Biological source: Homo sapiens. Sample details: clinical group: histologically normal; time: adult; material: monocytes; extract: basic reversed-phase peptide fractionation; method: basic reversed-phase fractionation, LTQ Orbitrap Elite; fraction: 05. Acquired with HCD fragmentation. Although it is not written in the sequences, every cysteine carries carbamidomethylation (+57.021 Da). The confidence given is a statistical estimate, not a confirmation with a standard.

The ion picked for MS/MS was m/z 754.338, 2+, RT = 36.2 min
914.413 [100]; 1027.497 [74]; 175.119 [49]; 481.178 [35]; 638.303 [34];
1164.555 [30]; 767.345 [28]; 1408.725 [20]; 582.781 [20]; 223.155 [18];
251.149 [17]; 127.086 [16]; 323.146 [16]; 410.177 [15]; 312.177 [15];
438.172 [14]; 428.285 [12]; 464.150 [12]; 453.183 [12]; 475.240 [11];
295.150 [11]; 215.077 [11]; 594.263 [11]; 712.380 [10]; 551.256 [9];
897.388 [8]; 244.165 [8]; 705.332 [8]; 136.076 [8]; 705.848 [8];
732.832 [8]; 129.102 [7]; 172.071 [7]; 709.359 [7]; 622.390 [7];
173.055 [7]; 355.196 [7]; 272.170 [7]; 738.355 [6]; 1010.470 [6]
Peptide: (carb)-DGQHLFEYYHR
Match confidence: 0.99
Lower-ranked matches: -
Modified residues: carbamylation on the N-terminus
Molecular formula: C68H90N20O20
Theoretical neutral mass: 1506.6640 Da
Matched intensity: 73%
Bond coverage: 8 of 10
From protein: Galectin-9 (LGALS9, O00182)
Organism: Homo sapiens
Ion assignments:
136.076  immonium Y
175.119  y1
223.155  HL-CO internal
251.149  HL internal
295.150  y2-NH3
312.177  y2
323.146  GQH internal
453.183  a4
464.150  b4-NH3
475.240  y3
481.178  b4
582.781  y8(2+)
594.263  b5
638.303  y4
767.345  y5
897.388  y6-NH3
914.413  y6
1010.470  y7-NH3
1027.497  y7
1164.555  y8